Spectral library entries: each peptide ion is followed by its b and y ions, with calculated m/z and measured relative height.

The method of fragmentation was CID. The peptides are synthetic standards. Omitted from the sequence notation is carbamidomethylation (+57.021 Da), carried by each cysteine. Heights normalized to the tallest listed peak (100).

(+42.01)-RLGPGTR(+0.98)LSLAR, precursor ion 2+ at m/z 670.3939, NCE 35
199.12 19 b1
246.16 5 y2
312.20 15 b2
358.72 2 y6 2+
359.24 13 y3
369.22 25 b3
391.22 5 b7 2+
409.25 2 y7 2+
437.76 7 y8 2+
446.27 37 y4
447.76 10 b8 2+
466.28 6 b4
486.29 24 y9 2+
491.28 10 b9 2+
514.80 22 y10 2+
523.30 16 b5
547.82 17 b10 2+
559.36 61 y5
571.34 33 y11 2+
583.34 14 b11 2+
624.35 36 b6
716.44 34 y6
781.43 26 b7
817.49 15 y7
874.51 7 y8
894.52 37 b8
971.56 34 y9
981.55 22 b9
1028.58 34 y10
1094.63 56 b10
1141.67 61 y11
1165.67 100 b11

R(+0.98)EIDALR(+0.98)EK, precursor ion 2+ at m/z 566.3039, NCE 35
258.13 10 b4 2+
276.16 25 y2
287.14 16 b2
400.22 17 b3
423.24 17 y7 2+
428.73 2 b7 2+
433.24 58 y3
487.76 12 y8 2+
493.25 2 b8 2+
515.25 9 b4
546.32 48 y4
586.28 3 b5
617.36 43 y5
699.37 7 b6
732.39 99 y6
845.47 100 y7
856.45 5 b7
974.52 15 y8
985.49 6 b8

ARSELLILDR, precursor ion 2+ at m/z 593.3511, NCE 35
175.12 14 y1
228.15 6 b2
290.15 3 y2
315.18 2 b3
392.24 1 b7 2+
403.23 10 y3
444.22 15 b4
516.31 16 y4
557.30 8 b5
557.83 5 y9 2+
629.40 19 y5
670.39 20 b6
742.48 29 y6
783.47 29 b7
871.52 9 y7
896.56 14 b8
958.56 39 y8
1011.58 100 b9

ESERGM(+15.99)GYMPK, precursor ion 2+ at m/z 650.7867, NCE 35
244.17 42 y2
375.21 9 y3
400.18 1 y7 2+
463.69 4 b8 2+
478.23 12 y8 2+
502.23 4 b4
529.21 2 b9 2+
538.27 2 y4
542.75 4 y9 2+
559.25 2 b5
577.73 5 b10 2+
586.27 56 y10 2+
595.29 5 y5
706.28 3 b6
763.30 2 b7
799.35 4 y7
926.37 13 b8
955.45 1 y8
1057.41 100 b9
1154.46 2 b10
1171.52 2 y10

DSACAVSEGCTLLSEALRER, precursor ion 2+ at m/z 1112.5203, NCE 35
644.38 4 y5
702.87 17 y12 2+
810.90 2 y14 2+
860.46 5 y7
895.96 2 y16 2+
975.97 1 y17 2+
1011.49 3 y18 2+
1037.37 1 b10
1055.01 100 y19 2+
1086.63 1 y9
1187.67 2 y10
1404.73 3 y12

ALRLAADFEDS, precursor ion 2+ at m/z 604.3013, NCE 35
221.08 9 y2
263.18 2 b5 2+
341.23 7 b3
350.12 5 y3
429.75 2 b8 2+
454.31 5 b4
494.27 13 b9 2+
497.19 12 y4
525.35 18 b5
551.78 100 b10 2+
568.78 1 y10 2+
596.39 26 b6
683.25 8 y6
711.41 21 b7
754.29 3 y7
858.48 22 b8
867.37 4 y8
987.53 39 b9
1023.47 2 y9
1102.55 2 b10

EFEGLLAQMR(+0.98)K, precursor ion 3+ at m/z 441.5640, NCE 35
147.11 5 y1
277.12 3 b2
282.15 7 y4 2+
304.20 2 y2
317.67 18 y5 2+
374.21 100 y6 2+
430.75 5 y7 2+
435.24 33 y3
459.27 51 y8 2+
463.18 2 b4
523.79 9 y9 2+
563.30 20 y4
576.27 11 b5
588.79 3 b10 2+
597.32 9 y10 2+
634.33 12 y5
689.35 14 b6
760.39 5 b7
888.45 3 b8

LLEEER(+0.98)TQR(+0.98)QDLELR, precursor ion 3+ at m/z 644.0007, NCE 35
209.13 2 y3 2+
227.18 29 b2
288.20 40 y2
323.18 1 y5 2+
356.22 10 b3
386.20 3 b6 2+
387.21 14 y6 2+
417.25 54 y3
436.72 8 b7 2+
465.75 44 y7 2+
485.26 14 b4
500.75 10 b8 2+
529.78 15 y8 2+
530.33 65 y4
579.29 24 b9 2+
580.31 53 y9 2+
614.30 34 b5
645.36 2 y5
658.85 18 y10 2+
700.84 23 b11 2+
723.37 20 y11 2+
757.38 27 b12 2+
771.39 41 b6
773.42 91 y6
787.89 24 y12 2+
821.90 33 b13 2+
852.41 100 y13 2+
872.44 15 b7
878.44 9 b14 2+
908.96 5 y14 2+
930.50 22 y7
1000.49 25 b8
1058.56 3 y8
1157.58 8 b9
1159.61 3 y9

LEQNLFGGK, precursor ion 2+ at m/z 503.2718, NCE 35
147.11 1 y1
204.13 2 y2
204.62 1 y4 2+
243.13 11 b2
261.16 7 y3
371.19 3 b3
382.21 6 y7 2+
408.22 8 y4
446.73 6 y8 2+
485.24 100 b4
521.31 2 y5
598.32 5 b5
635.35 9 y6
745.39 4 b6
763.41 39 y7
802.41 1 b7
859.43 2 b8
892.45 2 y8

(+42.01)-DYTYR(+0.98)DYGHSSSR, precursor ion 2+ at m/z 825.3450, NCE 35
262.15 2 y2
321.11 5 b2
349.18 5 y3
422.16 12 b3
436.22 25 y4
454.70 1 y8 2+
533.24 2 y9 2+
539.21 2 b8 2+
573.27 15 y5
585.22 16 b4
614.77 7 y10 2+
630.30 37 y6
665.29 17 y11 2+
694.77 2 b11 2+
738.29 21 b12 2+
746.83 36 y12 2+
793.36 55 y7
857.33 6 b6
908.39 100 y8
1020.39 3 b7
1065.47 18 y9
1077.42 2 b8
1214.47 11 b9
1228.53 7 y10
1301.51 4 b10
1329.58 2 y11
1388.54 1 b11
1475.57 1 b12

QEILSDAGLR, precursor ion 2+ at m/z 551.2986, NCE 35
175.12 6 y1
258.11 7 b2
288.20 5 y2
309.66 1 y6 2+
345.22 19 y3
366.21 1 y7 2+
371.19 7 b3
416.26 29 y4
422.75 11 y8 2+
484.28 6 b4
487.27 6 y9 2+
531.29 41 y5
571.31 2 b5
618.32 100 y6
686.34 5 b6
731.40 42 y7
757.37 1 b7
844.49 18 y8
927.48 3 b9
973.53 2 y9

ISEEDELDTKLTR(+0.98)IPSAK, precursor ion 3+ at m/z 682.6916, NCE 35
201.12 2 b2
330.17 1 b3
387.23 2 y7 2+
402.23 11 y4
443.77 2 y8 2+
459.21 3 b4
507.82 2 y9 2+
515.32 9 y5
558.34 12 y10 2+
574.24 3 b5
580.77 3 b10 2+
615.86 14 y11 2+
637.31 4 b11 2+
672.40 14 y6
687.84 1 b12 2+
703.28 2 b6
736.92 6 y13 2+
766.38 3 b13 2+
773.45 11 y7
794.43 22 y14 2+
816.36 3 b7
822.92 4 b14 2+
858.95 32 y15 2+
886.54 5 y8
914.96 16 b16 2+
923.48 100 y16 2+
931.39 7 b8
950.48 3 b17 2+
966.99 92 y17 2+
1032.44 2 b9
1160.53 3 b10
1273.62 1 b11